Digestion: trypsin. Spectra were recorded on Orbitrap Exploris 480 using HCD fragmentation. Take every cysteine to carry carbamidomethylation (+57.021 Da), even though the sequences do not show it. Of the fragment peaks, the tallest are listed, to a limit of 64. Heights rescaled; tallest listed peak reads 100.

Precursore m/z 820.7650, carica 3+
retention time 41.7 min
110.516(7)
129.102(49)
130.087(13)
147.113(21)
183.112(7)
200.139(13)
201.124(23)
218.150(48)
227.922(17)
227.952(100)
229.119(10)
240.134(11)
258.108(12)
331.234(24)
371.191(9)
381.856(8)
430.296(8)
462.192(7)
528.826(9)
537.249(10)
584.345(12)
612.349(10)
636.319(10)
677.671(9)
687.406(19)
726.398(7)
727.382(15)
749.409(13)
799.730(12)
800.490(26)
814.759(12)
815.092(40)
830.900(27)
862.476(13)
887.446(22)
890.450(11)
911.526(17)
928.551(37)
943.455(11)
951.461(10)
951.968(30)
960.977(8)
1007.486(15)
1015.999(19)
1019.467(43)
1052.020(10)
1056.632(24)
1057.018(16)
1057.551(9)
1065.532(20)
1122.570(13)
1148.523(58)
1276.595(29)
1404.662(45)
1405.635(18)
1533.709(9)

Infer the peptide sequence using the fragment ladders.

The 3+ precursor at m/z 820.7650 corresponds to a neutral mass of 2459.273 Da.

y series read C-terminus first; origin at water plus a proton (19.018):
y1 147.113: +128.095 = K
y2 218.150: +71.037 = A
y3 331.234: +113.084 = L/I
y? 687.406: +356.172 = an unassigned stretch
y? 800.490: +113.084 = L/I
y? 928.551: +128.061 = Q
y? 1056.632: +128.081 = K
Gap between the last y ion and the whole peptide (MH+): 1403.65 = an unassigned stretch

Reading the b ions from the N-terminus, with a proton (1.007) as the start:
b2 229.119: +228.112 = a gap (could be D + L/I, or E + V, or M + P, in either order)
b? 612.349: +383.230 = an unassigned stretch
b? 727.382: +115.033 = D
b? 890.450: +163.068 = Y
b? 1148.523: +258.073 = maybe E + E
b? 1276.595: +128.072 = Q
b? 1404.662: +128.067 = Q

Sequence with mass gaps: [228.112 Da][383.230 Da]DY[258.073 Da]QQKQL[356.172 Da]LAK. Any L could be I.

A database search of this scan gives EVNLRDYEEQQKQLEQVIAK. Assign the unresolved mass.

228.112 Da is EV, whose residues add up to 228.111.
383.230 Da is NLR, whose residues add up to 383.228.
258.073 Da is EE, whose residues add up to 258.085.
356.172 Da is EQV, whose residues add up to 356.170.
Its calculated mass is 2459.266 Da, and the precursor gives 2459.273.

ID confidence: confident
Interpreted peaks: [(129.102, "y1-18"), (130.087, "y1-17"), (147.113, "y1"), (200.139, "y2-18"), (201.124, "a2"), (218.150, "y2"), (229.119, "b2"), (258.108, "internal EQ"), (331.234, "y3"), (371.191, "internal QLE"), (528.826, "y9(2+)"), (584.345, "y10-17(2+)"), (612.349, "b5"), (687.406, "y6"), (727.382, "b6"), (800.490, "y7"), (814.759, "parent-18(3+)"), (815.092, "parent-17(3+)"), (830.900, "b13(2+)"), (887.446, "b14(2+)"), (890.450, "b7"), (911.526, "y8-17"), (928.551, "y8"), (943.455, "b15-17(2+)"), (951.968, "b15(2+)"), (1007.486, "b16-17(2+)"), (1015.999, "b16(2+)"), (1056.632, "y9"), (1057.018, "b17-17(2+)"), (1065.532, "b17(2+)"), (1148.523, "b9"), (1276.595, "b10"), (1404.662, "b11")]